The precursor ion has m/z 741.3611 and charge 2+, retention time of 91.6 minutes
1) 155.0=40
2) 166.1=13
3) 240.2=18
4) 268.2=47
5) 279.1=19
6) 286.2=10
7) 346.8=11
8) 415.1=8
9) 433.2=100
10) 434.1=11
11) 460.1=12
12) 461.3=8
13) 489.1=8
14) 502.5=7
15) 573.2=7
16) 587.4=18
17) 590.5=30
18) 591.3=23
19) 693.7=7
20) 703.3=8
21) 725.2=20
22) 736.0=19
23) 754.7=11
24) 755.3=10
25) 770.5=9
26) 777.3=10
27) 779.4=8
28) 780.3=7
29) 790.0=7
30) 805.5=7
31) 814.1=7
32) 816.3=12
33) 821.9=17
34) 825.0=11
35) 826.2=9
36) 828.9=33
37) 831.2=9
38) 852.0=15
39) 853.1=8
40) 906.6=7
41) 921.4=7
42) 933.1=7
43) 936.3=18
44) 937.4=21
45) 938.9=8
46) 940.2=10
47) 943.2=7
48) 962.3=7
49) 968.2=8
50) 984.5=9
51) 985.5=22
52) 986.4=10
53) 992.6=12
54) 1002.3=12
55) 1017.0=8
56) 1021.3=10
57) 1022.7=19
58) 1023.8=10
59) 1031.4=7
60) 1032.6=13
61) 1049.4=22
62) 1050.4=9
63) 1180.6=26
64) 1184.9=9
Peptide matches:
* M[Oxidation]AQLTGGM[Oxidation]NIPGLF (prob. 0.99)
Calculated monoisotopic mass: 1480.7054 Da | Precursor error: +1.5 ppm | Intensity explained: 24% | Bonds covered: 6 of 13 | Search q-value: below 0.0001 | Protein match: Nucleoid-associated protein HMPREF0389_01436 (HMPREF0389_01436, D6GTJ8) | Protein positions: 102-115 | Precursor neutral mass: 1480.708 Da | Order not fixed by the main ion series: M1-L4, G6-N9, P11-G12
Peak identities:
1) 155.0=40 <?>
2) 166.1=13 <y(1)>
3) 240.2=18 <?>
4) 268.2=47 <?>
5) 279.1=19 <y(2)>
6) 286.2=10 <?>
7) 346.8=11 <?>
8) 415.1=8 <y(4)-H2O>
9) 433.2=100 <y(4)>
10) 434.1=11 <y(4) iso1>
11) 460.1=12 <b(4)>
12) 461.3=8 <?>
13) 489.1=8 <?>
14) 502.5=7 <?>
15) 573.2=7 <?>
16) 587.4=18 <?>
17) 590.5=30 <?>
18) 591.3=23 <?>
19) 693.7=7 <?>
20) 703.3=8 <?>
21) 725.2=20 <?>
22) 736.0=19 <?>
23) 754.7=11 <?>
24) 755.3=10 <?>
25) 770.5=9 <?>
26) 777.3=10 <?>
27) 779.4=8 <?>
28) 780.3=7 <?>
29) 790.0=7 <?>
30) 805.5=7 <?>
31) 814.1=7 <?>
32) 816.3=12 <?>
33) 821.9=17 <?>
34) 825.0=11 <?>
35) 826.2=9 <?>
36) 828.9=33 <?>
37) 831.2=9 <?>
38) 852.0=15 <?>
39) 853.1=8 <?>
40) 906.6=7 <?>
41) 921.4=7 <y(9)>
42) 933.1=7 <?>
43) 936.3=18 <b(9)>
44) 937.4=21 <?>
45) 938.9=8 <?>
46) 940.2=10 <?>
47) 943.2=7 <?>
48) 962.3=7 <?>
49) 968.2=8 <?>
50) 984.5=9 <?>
51) 985.5=22 <?>
52) 986.4=10 <?>
53) 992.6=12 <?>
54) 1002.3=12 <?>
55) 1017.0=8 <?>
56) 1021.3=10 <?>
57) 1022.7=19 <?>
58) 1023.8=10 <?>
59) 1031.4=7 <b(10)-H2O>
60) 1032.6=13 <?>
61) 1049.4=22 <b(10)>
62) 1050.4=9 <b(10) iso1>
63) 1180.6=26 <?>
64) 1184.9=9 <?>

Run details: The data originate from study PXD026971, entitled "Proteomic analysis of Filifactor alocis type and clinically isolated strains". Sample species: Filifactor alocis. The sample: material: cells; medium: fastidious anaerobe agar; time: 3 days; extract: tryptic digest (PreOmics iST). Digestion was done with trypsin. Instrument: Orbitrap Fusion (fragmentation by HCD). Low-resolution MS/MS; allow 0.5 m/z on fragment masses.